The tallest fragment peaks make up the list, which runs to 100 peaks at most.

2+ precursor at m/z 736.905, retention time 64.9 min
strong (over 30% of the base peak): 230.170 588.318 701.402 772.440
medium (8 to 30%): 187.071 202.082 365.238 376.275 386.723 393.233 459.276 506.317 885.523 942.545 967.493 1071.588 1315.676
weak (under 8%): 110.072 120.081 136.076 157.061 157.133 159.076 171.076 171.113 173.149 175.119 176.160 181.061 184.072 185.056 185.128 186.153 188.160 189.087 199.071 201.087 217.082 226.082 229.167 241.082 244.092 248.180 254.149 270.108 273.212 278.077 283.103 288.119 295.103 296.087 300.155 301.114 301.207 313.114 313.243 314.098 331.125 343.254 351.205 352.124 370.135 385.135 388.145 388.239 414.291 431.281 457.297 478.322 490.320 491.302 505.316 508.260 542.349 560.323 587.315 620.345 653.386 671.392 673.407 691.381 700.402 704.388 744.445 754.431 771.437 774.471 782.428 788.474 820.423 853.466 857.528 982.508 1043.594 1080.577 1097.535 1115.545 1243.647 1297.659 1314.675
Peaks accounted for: y1 +K[TMT6plex] = 376.275 | y2 +D = 491.302 | y3 +E = 620.345 | y4 +A = 691.381 | y5 +E = 820.423 | y6 +F = 967.493 | y7 +I = 1080.577 | b1 +[TMT6plex]-Y = 393.233 | b2 +I = 506.317 | b3 +F = 653.386 | b4 +E = 782.428 | b5 +A = 853.466 | b6 +E = 982.508 | b7 +D = 1097.535 | a1 = 365.238 | a2 = 478.322 | a4 = 754.431 | immonium F = 120.081 | immonium Y = 136.076 | tag ion = 230.170
Call: [TMT6plex]-YIFEAEDK[TMT6plex]
ID confidence: firm
Other possibilities: none
Monoisotopic mass: 1471.7964 Da
Matched intensity: 29%
Protein match: Titin (TTN, A0A5F5PKC5)
Species: Equus caballus

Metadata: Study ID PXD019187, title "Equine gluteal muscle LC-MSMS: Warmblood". Sample origin: Equus caballus. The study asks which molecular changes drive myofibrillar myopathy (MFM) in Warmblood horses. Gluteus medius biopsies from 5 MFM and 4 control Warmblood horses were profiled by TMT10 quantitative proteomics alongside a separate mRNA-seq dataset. The sample: strain: Warmblood; material: gluteus medius muscle; mixed groups: myofibrillar myopathy and control horses in one TMT10 set; extract: RIPA buffer protein extract, tryptic peptides. The protease used was trypsin. For these measurements the instrument was Q Exactive HF.